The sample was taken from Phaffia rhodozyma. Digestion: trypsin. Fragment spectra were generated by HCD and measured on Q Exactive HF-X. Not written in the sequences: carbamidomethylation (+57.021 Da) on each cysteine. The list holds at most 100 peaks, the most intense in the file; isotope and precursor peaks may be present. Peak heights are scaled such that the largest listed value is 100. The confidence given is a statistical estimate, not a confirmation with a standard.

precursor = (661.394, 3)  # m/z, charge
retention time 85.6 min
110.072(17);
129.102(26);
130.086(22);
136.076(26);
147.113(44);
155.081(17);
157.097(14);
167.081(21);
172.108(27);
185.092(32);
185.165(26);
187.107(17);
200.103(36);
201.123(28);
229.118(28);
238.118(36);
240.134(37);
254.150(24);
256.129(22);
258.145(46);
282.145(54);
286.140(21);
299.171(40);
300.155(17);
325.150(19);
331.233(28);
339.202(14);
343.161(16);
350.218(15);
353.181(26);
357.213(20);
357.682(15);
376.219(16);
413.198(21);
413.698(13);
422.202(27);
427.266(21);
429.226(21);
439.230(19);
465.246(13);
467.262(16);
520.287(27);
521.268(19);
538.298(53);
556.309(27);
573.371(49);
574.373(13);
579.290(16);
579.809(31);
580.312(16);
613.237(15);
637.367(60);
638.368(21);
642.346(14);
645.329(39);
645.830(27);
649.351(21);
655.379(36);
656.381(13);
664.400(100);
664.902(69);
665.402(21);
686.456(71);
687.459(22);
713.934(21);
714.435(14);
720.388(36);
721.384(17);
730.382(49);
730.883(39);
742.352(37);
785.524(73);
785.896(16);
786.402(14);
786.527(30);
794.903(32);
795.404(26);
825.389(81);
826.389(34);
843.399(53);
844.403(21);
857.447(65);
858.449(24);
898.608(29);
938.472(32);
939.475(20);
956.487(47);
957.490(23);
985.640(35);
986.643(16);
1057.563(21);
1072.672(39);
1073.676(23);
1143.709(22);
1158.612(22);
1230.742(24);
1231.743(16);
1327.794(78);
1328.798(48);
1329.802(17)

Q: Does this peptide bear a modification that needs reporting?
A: Yes. The peptide carries the following: a diglycine remnant of ubiquitin on K16.

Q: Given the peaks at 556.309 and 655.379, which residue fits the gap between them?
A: The interval measures 99.070 and matches valine (V), residue mass 99.068.

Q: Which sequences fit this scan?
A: QAVASVVPSASSLVIK(+114.04)ALK (prob. 99%)

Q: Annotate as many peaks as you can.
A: 129.102 y(1)-H2O, 130.086 y(1)-NH3, 147.113 y(1), 172.108 a(2), 200.103 b(2), 238.118 int(PSA-H2O), 240.134 int(VAS-H2O), 256.129 int(PSA), 258.145 int(VAS), 282.145 b(3)-NH3, 299.171 b(3), 331.233 y(3), 343.161 int(PSAS), 353.181 b(4)-NH3, 357.213 int(VASV), 427.266 int(IK(+114.04)A), 439.230 b(5)-H2O, 538.298 b(6)-H2O, 556.309 b(6), 573.371 y(4), 574.373 y(4) isotope, 637.367 b(7)-H2O, 638.368 b(7)-H2O isotope, 655.379 b(7), 656.381 b(7) isotope, 664.400 y(12) 2+, 664.902 y(12) 2+ isotope, 665.402 y(12) 2+ 2nd isotope, 686.456 y(5), 687.459 y(5) isotope, 713.934 y(13) 2+, 714.435 y(13) 2+ isotope, 785.524 y(6), 786.527 y(6) isotope, 898.608 y(7), 985.640 y(8), 986.643 y(8) isotope, 1072.672 y(9), 1073.676 y(9) isotope, 1143.709 y(10), 1230.742 y(11), 1231.743 y(11) isotope, 1327.794 y(12), 1328.798 y(12) isotope, 1329.802 y(12) 2nd isotope

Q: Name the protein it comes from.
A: 60s ribosomal protein l12 (A0A0F7SSN8), residues 68 to 86.

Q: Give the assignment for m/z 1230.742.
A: The identity of the m/z 1230.742 peak is y(11): the last 11 residues (SASSLVIKALK), charge 1+.

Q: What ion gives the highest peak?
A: Assignment for m/z 664.400: y(12) 2+, i.e. the last 12 residues (PSASSLVIKALK), charge 2+.